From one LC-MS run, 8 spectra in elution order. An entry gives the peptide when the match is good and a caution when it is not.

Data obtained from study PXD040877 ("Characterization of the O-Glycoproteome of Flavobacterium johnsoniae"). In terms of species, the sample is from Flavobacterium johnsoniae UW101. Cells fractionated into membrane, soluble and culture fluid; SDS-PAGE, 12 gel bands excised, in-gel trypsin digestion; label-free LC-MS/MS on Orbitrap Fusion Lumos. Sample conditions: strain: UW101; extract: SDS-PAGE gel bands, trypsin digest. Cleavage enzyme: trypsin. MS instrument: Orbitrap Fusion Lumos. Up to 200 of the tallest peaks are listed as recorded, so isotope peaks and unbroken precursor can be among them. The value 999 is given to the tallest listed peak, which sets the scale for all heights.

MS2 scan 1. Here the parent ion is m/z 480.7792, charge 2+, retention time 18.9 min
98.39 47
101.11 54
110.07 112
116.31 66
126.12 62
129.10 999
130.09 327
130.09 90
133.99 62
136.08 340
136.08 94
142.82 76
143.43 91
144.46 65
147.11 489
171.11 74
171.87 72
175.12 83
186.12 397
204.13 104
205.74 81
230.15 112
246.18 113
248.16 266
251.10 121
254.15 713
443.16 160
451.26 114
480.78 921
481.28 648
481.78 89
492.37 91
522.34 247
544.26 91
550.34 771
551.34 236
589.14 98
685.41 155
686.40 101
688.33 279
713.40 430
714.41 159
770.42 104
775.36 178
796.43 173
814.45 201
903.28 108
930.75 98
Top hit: no peptide assigned

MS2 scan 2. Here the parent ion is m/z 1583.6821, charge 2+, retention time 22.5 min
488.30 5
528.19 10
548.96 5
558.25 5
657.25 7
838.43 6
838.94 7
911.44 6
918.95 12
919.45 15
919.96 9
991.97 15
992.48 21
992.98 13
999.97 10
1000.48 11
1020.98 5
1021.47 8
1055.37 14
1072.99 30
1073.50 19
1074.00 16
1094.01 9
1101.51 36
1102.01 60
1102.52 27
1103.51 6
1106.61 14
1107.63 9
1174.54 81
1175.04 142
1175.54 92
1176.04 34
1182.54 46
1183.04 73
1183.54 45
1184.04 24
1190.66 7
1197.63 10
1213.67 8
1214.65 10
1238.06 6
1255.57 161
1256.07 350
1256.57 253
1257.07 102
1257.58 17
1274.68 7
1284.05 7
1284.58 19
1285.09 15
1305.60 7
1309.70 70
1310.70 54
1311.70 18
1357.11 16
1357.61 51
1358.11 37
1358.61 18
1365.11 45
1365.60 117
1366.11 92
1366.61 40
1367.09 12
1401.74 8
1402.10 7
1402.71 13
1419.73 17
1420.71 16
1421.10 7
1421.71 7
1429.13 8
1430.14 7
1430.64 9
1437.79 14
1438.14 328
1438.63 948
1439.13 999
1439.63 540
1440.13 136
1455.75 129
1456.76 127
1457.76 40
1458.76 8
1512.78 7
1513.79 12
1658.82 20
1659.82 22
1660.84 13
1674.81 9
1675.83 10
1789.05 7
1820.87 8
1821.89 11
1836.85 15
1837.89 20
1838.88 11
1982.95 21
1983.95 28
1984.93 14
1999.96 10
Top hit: unknown

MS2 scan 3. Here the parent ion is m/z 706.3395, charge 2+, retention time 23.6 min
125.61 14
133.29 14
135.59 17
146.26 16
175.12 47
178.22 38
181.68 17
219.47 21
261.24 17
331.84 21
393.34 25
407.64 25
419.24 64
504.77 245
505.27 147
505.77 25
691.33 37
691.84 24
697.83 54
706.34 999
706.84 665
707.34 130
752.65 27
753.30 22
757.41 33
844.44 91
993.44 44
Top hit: SSNDFSAQRPFR, moderate, 80%; else other, very weak, 20%
Assigned peaks: {"706.34": "precursor²⁺", "706.84": "precursor²⁺+i", "504.77": "y8²⁺", "505.27": "y8²⁺+i", "707.34": "precursor²⁺+2i", "844.44": "y7-NH3", "419.24": "y3", "697.83": "precursor-NH3²⁺", "175.12": "y1", "993.44": "b9", "757.41": "y6-NH3", "505.77": "y8²⁺+2i"}

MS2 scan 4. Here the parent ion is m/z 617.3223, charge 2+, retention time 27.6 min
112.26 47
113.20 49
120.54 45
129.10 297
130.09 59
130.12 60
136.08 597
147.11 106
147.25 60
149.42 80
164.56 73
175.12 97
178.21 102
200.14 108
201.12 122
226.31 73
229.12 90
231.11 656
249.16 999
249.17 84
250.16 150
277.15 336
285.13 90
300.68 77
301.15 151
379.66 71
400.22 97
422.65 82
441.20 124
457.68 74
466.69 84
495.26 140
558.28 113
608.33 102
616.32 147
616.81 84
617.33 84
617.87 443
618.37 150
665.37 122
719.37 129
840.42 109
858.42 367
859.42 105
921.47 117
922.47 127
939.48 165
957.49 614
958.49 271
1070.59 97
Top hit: no reliable match

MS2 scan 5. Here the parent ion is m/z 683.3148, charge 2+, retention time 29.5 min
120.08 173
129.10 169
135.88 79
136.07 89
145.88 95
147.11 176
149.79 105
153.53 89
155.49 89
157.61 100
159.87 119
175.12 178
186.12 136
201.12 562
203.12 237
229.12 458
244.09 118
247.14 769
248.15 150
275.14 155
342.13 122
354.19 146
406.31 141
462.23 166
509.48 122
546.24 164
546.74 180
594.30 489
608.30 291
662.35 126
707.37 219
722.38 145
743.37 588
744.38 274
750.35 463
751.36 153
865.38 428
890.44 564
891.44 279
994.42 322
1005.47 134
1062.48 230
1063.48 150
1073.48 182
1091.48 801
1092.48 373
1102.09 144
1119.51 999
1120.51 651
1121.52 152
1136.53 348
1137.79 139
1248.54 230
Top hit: not identified

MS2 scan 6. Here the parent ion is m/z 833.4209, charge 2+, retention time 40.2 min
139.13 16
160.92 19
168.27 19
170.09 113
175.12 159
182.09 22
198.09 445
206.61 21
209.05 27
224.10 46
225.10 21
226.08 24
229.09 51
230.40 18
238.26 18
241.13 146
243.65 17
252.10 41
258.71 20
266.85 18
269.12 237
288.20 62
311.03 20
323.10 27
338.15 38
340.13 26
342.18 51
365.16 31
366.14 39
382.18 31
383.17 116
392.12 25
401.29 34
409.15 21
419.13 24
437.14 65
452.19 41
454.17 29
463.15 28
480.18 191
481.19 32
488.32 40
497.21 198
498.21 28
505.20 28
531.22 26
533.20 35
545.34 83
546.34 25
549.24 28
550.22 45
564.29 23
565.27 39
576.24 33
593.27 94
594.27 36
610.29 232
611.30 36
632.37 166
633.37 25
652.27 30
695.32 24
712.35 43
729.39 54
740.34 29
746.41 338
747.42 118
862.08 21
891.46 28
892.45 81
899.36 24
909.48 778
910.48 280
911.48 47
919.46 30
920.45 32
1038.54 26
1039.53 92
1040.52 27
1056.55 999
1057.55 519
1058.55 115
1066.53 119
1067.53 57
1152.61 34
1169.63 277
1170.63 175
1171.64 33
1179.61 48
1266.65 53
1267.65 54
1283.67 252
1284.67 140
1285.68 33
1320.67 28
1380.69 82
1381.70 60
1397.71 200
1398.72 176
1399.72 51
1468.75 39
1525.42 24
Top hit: no confident match

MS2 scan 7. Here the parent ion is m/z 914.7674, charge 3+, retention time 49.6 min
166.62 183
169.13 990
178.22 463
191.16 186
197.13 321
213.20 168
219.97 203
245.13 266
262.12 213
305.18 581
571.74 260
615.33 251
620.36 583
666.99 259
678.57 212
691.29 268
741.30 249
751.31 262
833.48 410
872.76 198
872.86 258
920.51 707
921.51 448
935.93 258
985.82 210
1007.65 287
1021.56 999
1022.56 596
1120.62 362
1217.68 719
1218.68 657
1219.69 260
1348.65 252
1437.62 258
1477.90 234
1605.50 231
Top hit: no peptide assigned

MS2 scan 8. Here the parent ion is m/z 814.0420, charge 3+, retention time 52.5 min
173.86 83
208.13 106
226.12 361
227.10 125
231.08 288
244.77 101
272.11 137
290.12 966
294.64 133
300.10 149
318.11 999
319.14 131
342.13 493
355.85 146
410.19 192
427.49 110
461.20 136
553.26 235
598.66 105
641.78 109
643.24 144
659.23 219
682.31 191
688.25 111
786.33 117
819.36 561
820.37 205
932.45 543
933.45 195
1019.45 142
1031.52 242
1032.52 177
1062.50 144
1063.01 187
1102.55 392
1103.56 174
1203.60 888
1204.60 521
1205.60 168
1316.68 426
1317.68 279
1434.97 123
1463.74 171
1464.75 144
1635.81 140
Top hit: unassigned